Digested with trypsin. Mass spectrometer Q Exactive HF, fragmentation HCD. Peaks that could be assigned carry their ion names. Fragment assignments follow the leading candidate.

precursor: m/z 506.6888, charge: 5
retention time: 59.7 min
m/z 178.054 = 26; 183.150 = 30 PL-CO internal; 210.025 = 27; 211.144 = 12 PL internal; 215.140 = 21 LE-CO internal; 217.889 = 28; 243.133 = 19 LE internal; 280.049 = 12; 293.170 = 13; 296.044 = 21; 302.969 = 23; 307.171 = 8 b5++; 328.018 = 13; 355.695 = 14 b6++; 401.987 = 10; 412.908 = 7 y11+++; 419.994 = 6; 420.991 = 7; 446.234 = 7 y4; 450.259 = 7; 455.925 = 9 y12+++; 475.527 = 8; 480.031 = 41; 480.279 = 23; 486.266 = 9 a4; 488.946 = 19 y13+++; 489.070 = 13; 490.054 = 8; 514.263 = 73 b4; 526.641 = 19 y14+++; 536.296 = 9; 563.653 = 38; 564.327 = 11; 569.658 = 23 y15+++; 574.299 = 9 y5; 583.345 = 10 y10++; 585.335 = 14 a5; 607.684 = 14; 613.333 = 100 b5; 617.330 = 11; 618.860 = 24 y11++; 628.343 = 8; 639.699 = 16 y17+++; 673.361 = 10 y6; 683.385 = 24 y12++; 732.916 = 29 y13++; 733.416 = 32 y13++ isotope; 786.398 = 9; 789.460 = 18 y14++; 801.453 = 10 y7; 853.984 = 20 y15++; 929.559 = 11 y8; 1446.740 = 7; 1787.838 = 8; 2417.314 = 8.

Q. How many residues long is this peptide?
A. 22 residues long.

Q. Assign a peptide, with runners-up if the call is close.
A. VREEVPLELVEAHVKKVQEAAR
ID confidence: 99%

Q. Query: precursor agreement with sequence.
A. The calculated m/z comes out at 506.6888, for an error of +0.1 ppm.

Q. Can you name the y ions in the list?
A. y4, y5, y6, y7, y8, y10, y11, y12, y13, y14, y15 and y17.

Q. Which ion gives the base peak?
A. The annotation at m/z 613.333 is b5, which stands for the first 5 residues (VREEV), charge 1+.

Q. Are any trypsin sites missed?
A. Yes; the enzyme missed 3, after R2, K15 and K16.